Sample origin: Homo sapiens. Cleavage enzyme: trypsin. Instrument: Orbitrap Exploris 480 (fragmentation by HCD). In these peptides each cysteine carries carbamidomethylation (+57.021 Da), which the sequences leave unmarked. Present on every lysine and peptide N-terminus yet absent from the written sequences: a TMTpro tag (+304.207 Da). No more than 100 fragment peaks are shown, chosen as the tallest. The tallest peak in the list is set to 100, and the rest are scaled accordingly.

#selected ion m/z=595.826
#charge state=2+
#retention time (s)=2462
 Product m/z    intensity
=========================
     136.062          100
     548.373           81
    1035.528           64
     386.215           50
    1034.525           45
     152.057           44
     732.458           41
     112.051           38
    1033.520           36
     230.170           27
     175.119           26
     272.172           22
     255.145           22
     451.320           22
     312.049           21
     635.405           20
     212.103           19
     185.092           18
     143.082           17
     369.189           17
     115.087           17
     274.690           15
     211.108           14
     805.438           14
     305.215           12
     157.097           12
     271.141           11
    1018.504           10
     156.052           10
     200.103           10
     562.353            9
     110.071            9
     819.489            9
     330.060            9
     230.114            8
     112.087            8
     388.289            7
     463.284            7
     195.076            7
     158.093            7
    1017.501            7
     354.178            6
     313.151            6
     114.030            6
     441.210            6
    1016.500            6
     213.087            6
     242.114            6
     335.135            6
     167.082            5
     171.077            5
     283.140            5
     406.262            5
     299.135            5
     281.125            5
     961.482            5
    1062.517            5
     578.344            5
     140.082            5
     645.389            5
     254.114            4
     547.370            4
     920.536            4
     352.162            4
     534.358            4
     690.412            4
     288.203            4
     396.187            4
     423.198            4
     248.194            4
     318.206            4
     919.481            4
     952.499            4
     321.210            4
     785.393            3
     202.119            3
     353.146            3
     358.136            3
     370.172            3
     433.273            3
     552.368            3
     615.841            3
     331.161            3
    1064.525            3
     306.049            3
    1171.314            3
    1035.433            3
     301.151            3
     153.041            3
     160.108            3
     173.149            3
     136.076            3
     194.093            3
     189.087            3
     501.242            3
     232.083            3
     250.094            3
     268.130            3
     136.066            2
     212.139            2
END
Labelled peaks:
| m/z | ion |
|---|---|
| 112.087 | imm(R-NH3) |
| 158.093 | y1-NH3 |
| 175.119 | y1 |
| 255.145 | y2-NH3 |
| 272.172 | y2 |
| 305.215 | intact tag |
| 369.189 | y3-NH3 |
| 386.215 | y3 |
| 406.262 | b1 |
| 463.284 | b2 |
| 501.242 | y4 |
| 534.358 | a3 |
| 562.353 | b3 |
| 690.412 | b4 |
| 785.393 | y7 |
| 805.438 | b5 |
| 919.481 | b6 |
Top candidate: TGVQDNPR [0.99]
Modified residues: only the fixed ones
Theoretical neutral mass: 1189.6376 Da
Protein: Centrosomal protein of 89 kDa (CEP89, Q96ST8)
Taxon: Homo sapiens
Observed mass: 1189.637 Da